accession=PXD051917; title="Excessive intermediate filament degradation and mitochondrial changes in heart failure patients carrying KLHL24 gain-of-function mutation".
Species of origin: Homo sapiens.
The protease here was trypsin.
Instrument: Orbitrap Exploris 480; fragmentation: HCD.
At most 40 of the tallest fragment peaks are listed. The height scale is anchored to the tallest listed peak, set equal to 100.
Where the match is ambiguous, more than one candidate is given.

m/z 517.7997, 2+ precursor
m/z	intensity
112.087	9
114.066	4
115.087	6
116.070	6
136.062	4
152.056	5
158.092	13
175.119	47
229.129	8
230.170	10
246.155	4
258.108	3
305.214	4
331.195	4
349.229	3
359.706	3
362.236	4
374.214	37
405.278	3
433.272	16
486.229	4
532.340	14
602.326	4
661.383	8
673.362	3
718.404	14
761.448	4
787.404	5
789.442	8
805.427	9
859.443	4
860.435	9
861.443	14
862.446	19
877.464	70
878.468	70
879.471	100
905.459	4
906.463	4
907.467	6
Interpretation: (tmtpro)-GAVEGAAR
Confidence in the match: 99%
Runners-up: n/a
Modifications: a TMTpro tag on the N-terminus | Calculated monoisotopic mass: 1033.5841 Da | Share of listed intensity explained: 36% | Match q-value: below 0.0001 | Neutral mass: 1033.585 Da
Identified fragments:
112.087	imm. R-NH3
158.092	y1-NH3
175.119	y1
229.129	y2-NH3
246.155	y2
258.108	int(EGA)
305.214	whole tag
362.236	b1
374.214	y4
405.278	a2
433.272	b2
486.229	y5-NH3
532.340	b3
602.326	y6
661.383	b4
673.362	y7
718.404	b5
761.448	a6
789.442	b6